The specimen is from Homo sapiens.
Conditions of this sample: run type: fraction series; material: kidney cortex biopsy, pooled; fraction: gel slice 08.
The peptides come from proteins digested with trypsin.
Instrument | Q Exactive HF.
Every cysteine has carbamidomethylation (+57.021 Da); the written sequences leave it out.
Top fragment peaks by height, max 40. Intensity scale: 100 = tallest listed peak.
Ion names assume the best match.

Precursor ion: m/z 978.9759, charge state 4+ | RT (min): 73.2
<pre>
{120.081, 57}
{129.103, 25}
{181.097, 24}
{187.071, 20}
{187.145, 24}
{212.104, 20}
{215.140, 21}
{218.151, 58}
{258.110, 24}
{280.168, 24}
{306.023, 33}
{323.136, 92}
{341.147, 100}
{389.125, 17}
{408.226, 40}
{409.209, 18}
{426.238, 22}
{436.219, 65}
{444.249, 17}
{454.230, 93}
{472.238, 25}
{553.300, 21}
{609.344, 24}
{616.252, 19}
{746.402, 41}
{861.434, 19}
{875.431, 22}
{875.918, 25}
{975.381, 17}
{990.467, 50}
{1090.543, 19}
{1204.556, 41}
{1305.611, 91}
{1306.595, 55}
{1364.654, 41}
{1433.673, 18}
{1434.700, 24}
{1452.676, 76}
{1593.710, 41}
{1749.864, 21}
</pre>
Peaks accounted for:
120.081 imm F
129.103 y1-H2O+
187.071 b2+
187.145 int TL-CO
215.140 int TL
218.151 y2+
258.110 b3+
341.147 b4-H2O+
389.125 int CGGN
454.230 b5-H2O+
472.238 b5+
553.300 b6-H2O+
609.344 y5+
746.402 y6+
861.434 y7+
875.431 y15++
990.467 y8+
1204.556 y10+
1305.611 y11+
1434.700 y12-H2O+
1452.676 y12+
1749.864 y15+
Proposed peptide: EGATLVCGGNQVPRPGFFFEPTVFTDVEDHMFIAK [good]
PTMs: only the fixed ones; Calculated mass: 3911.8651 Da; Precursor mass error: +2.4 ppm; Explained intensity: 60%; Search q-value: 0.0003; Species: Homo sapiens